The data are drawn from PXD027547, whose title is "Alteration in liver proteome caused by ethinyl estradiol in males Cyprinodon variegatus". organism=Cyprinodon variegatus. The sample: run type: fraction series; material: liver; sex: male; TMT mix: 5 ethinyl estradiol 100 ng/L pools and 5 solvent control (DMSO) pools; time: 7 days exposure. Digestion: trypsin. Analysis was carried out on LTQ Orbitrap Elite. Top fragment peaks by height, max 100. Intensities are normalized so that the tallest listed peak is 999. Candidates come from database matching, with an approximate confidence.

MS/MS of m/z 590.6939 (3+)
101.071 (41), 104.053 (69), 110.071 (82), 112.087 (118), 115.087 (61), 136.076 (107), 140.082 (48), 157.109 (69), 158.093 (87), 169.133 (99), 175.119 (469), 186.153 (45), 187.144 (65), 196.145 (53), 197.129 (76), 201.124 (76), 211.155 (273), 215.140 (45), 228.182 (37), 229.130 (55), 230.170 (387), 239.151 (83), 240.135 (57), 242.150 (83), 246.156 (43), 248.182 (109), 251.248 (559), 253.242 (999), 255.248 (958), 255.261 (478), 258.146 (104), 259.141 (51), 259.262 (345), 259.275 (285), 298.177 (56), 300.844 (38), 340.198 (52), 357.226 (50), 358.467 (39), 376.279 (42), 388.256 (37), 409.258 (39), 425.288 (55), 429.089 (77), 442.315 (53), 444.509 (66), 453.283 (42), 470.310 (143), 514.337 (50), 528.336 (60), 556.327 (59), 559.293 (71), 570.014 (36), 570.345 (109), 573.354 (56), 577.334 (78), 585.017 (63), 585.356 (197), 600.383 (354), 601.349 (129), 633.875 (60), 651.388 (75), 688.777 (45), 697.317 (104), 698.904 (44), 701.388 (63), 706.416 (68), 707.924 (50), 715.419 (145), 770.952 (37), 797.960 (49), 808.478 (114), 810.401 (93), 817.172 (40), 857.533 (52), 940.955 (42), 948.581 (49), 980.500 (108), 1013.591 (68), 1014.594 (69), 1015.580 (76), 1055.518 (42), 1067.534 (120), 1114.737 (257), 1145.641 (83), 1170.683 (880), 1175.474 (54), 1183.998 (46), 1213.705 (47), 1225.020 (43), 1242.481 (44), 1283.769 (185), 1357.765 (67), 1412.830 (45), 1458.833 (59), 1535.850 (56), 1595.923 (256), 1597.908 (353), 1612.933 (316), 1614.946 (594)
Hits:
* RVTIMPK(+229.16)DIQLAR (0.99)
Modified residues: a TMT 6/10/11-plex tag on K7; Chemical formula: C75[13C]4H141N22[15N]O20S; Matched intensity: 34%; Backbone bonds with an ion: 9 of 12; Observed mass: 1769.060 Da
Explained peaks: [(101.071, "Imm-Q"), (104.053, "Imm-M"), (112.087, "Imm-R-NH3"), (157.109, "y1-H2O"), (158.093, "y1-NH3"), (175.119, "y1"), (228.182, "a2"), (229.130, "y2-NH3"), (230.170, "cleaved tag"), (239.151, "b2-NH3"), (246.156, "y2"), (340.198, "b3-NH3"), (357.226, "b3"), (442.315, "a4"), (453.283, "b4-NH3"), (470.310, "b4"), (528.336, "b7++"), (570.345, "int. PK(+229.16)D"), (573.354, "a5"), (577.334, "b8-NH3++"), (585.017, "parent-NH3+++"), (585.356, "y8++"), (600.383, "y5"), (601.349, "b5"), (633.875, "b9-NH3++"), (698.904, "y10-NH3++"), (701.388, "int. MPK(+229.16)D"), (706.416, "b10++"), (715.419, "y6"), (1170.683, "b8"), (1283.769, "b9"), (1595.923, "b12")]